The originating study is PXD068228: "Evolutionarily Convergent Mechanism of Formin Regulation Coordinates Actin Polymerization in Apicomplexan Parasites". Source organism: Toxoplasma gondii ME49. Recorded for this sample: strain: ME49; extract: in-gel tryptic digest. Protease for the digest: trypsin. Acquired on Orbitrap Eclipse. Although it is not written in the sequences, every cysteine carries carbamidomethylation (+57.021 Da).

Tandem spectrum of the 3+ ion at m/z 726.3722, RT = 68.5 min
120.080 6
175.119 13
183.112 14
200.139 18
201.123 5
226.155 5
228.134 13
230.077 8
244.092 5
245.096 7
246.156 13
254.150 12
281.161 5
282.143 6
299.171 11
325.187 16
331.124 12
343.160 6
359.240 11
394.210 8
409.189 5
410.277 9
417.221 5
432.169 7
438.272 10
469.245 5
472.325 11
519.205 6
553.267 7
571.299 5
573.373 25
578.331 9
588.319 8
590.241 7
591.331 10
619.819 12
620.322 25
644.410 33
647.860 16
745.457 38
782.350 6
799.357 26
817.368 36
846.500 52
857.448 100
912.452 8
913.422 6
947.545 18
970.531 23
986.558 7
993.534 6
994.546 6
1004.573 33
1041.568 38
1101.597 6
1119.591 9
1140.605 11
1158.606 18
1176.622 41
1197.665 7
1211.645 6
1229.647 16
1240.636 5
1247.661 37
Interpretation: QVASTTNDIAGDGTTTATLLAR [very strong]
Intensity explained: 57%
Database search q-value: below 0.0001
Organism: Toxoplasma gondii
Neutral mass: 2176.095 Da
Order not shown by the fragments: Q1-V2, S4-D8
Assigned peaks: y1 = 175.119, y2 = 246.156, y3 = 359.240, y4 = 472.325, y5 = 573.373, y6 = 644.410, y7 = 745.457, y8 = 846.500, y9 = 947.545, y10 = 1004.573, y11 = 1119.591, y12 = 1176.622, y13 = 1247.661, b2 = 228.134, b3 = 299.171, b8 = 817.368, y10-H2O = 986.558, y11-H2O = 1101.597, y12-H2O = 1158.606, y13-H2O = 1229.647, b3-H2O = 281.161, b3-NH3 = 282.143, b5-H2O = 469.245, b8-H2O = 799.357, b9-NH3 = 913.422, a2 = 200.139, int. ND = 230.077, int. AGD = 244.092, int. TND = 331.124, int. NDI = 343.160, int. TTND = 432.169
Likely also present: GTPGVALPTLEGAGGR, 2+, precursor 726.89. Ions: y5 = 417.221, y9 = 857.448, y10 = 970.531, y11 = 1041.568, y13 = 1197.665